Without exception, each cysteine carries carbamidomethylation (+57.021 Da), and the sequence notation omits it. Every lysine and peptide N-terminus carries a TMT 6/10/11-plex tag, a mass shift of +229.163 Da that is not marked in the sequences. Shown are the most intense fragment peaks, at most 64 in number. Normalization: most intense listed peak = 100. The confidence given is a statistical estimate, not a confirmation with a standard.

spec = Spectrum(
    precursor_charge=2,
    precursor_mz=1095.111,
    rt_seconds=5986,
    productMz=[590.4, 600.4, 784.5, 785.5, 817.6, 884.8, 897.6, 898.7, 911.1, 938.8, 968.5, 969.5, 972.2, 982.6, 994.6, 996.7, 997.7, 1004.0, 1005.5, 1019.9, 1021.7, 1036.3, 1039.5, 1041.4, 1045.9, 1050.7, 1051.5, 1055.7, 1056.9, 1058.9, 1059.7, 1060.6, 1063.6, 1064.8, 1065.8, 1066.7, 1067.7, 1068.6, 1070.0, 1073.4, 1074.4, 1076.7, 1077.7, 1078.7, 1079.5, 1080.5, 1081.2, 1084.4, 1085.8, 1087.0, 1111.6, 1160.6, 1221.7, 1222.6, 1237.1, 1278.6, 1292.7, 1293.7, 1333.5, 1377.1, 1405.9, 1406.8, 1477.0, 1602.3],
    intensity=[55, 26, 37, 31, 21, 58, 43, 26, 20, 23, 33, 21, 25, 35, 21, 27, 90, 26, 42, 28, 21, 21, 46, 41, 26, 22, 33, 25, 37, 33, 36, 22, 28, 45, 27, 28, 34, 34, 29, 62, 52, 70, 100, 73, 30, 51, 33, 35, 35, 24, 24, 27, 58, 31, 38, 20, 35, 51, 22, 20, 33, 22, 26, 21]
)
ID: LQELAIAAFQAVDASGLSR - high
Molecular formula: C94[13C]4H162N25[15N]O30
Matched intensity: 19%
Backbone bonds with an ion: 5 of 18
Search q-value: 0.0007
Source protein: D-alanine--D-alanine ligase (ddl, Q31KL4)
Position in protein: 276-294
Organism: Synechococcus elongatus
Neutral mass: 2188.207 Da
Order taken from the database: L1-E3, L4-A5, A8-D13, A14-R19
Matched peaks: 590.4 (y6) | 600.4 (b3) | 784.5 (b5) | 897.6 (b6) | 898.7 (b6 M+1) | 968.5 (b7) | 969.5 (b7 M+1) | 1021.7 (b8-18) | 1221.7 (y12) | 1222.6 (y12 M+1) | 1292.7 (y13) | 1405.9 (y14) | 1406.8 (y14 M+1)

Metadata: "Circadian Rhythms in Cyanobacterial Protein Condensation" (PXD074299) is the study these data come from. Source species: Synechococcus elongatus PCC 7942 = FACHB-805. Recorded for this sample: strain: PCC 7942; time: dawn; extract: insoluble pellet fraction. Digestion of the proteins employed trypsin. How were the spectra acquired? On Orbitrap Fusion Lumos, using CID. Fragments were measured at unit resolution, so match them within 0.5 m/z.